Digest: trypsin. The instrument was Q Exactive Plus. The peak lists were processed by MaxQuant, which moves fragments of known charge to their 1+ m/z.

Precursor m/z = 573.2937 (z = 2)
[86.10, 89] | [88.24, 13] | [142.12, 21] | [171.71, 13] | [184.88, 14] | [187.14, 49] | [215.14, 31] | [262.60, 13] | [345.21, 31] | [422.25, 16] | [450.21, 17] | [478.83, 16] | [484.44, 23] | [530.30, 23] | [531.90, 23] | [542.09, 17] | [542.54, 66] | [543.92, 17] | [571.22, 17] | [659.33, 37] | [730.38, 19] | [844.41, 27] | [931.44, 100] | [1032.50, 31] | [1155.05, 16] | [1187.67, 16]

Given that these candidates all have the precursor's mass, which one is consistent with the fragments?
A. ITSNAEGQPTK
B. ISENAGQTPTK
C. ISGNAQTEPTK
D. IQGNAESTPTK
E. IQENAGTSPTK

The answer is A.

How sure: almost certain, 99%
Peak annotations:
  86.10 imm L/I
  187.14 a2
  215.14 b2
  345.21 y3
  530.30 y5
  659.33 y6
  730.38 y7
  844.41 y8
  931.44 y9
  1032.50 y10